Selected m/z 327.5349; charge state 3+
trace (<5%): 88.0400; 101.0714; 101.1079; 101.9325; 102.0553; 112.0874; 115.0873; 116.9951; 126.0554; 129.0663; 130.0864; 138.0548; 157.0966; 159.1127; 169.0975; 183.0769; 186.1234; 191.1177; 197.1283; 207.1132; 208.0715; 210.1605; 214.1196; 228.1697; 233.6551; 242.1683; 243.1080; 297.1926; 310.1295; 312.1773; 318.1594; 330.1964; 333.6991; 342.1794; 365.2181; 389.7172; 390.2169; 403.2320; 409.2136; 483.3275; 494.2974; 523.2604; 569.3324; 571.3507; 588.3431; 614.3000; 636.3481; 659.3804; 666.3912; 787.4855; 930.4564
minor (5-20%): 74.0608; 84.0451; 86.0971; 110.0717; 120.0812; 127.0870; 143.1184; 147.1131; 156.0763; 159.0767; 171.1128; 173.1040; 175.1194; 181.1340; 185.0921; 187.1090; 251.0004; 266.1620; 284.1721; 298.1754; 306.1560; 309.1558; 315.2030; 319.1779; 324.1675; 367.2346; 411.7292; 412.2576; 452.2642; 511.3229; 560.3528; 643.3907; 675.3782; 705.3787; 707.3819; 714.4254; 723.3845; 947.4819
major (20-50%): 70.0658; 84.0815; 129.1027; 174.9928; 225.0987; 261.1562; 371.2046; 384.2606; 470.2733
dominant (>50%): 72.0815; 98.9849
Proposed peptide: KVSPVVSHK (very strong, 99%)
Matched intensity: 48%; Cleavages seen: 7 of 8; Precursor neutral mass: 979.583 Da; Residues whose order the peaks leave open: K1-V2
Ion assignments:
imm(P) 70.07
imm(V) 72.08
y1++ 74.06
imm(K-NH3) 84.08
a1 101.11
imm(H) 110.07
y1-H2O 129.10
y1-NH3 130.09
y1 147.11
b2-H2O 210.16
b2 228.17
y2-H2O 266.16
y2 284.17
b3-H2O 297.19
b3-NH3 298.18
int VSH-H2O 306.16
b3 315.20
int VSH 324.17
y6++ 333.70
y3 371.20
a4 384.26
b4 412.26
y4-H2O 452.26
y4 470.27
a5 483.33
b5-NH3 494.30
b5 511.32
y5 569.33
y6 666.39

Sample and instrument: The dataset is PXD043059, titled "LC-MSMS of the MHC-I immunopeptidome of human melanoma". Species: Homo sapiens. Sample details: extract: MHC class I immunoprecipitated peptides. The peptides under study were measured in the absence of a protease digestion step. Instrument = orbitrap.